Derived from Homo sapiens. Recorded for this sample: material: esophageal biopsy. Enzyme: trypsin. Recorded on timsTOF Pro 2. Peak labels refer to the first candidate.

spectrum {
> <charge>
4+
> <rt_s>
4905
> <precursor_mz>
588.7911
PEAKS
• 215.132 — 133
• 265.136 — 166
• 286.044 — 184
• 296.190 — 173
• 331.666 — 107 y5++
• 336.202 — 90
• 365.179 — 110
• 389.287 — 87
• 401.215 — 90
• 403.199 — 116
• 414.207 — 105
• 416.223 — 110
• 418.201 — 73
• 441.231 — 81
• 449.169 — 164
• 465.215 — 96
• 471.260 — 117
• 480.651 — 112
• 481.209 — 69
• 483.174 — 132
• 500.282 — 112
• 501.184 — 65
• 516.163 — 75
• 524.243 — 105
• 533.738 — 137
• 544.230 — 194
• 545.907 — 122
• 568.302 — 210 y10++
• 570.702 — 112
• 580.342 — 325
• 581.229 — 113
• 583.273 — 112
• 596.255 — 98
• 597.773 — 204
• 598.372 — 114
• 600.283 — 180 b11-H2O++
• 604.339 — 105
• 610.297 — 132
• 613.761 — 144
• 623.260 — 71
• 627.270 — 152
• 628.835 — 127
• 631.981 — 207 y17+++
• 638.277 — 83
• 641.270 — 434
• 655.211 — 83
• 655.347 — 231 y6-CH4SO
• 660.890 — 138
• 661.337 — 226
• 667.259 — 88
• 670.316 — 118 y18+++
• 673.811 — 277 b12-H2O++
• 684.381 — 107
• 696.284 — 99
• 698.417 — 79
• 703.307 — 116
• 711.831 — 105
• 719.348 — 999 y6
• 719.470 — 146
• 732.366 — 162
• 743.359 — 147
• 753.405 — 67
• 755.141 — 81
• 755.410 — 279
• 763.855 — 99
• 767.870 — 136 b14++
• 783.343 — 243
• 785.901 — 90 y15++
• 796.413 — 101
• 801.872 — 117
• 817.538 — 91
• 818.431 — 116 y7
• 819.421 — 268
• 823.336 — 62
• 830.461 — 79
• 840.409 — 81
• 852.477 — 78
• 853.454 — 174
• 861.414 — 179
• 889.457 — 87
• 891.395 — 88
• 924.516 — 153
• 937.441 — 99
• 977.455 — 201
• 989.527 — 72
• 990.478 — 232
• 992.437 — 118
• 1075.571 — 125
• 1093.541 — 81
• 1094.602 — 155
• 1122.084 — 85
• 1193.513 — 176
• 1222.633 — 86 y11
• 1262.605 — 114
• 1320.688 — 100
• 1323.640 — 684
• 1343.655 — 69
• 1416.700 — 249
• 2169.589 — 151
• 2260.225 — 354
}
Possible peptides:
- IETDHWPGPPSFAVVGPDM[+15.9949]KR, 0.90
Modifications: oxidation on M19 | Elemental formula: C106H158N28O31S | Precursor error: -0.7 ppm | Intensity explained: 18% | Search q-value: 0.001 | Source protein: Actin-binding LIM protein 1 (ABLIM1, O14639) | Residues: 564-584 | Organism: Homo sapiens | Observed mass: 2351.135 Da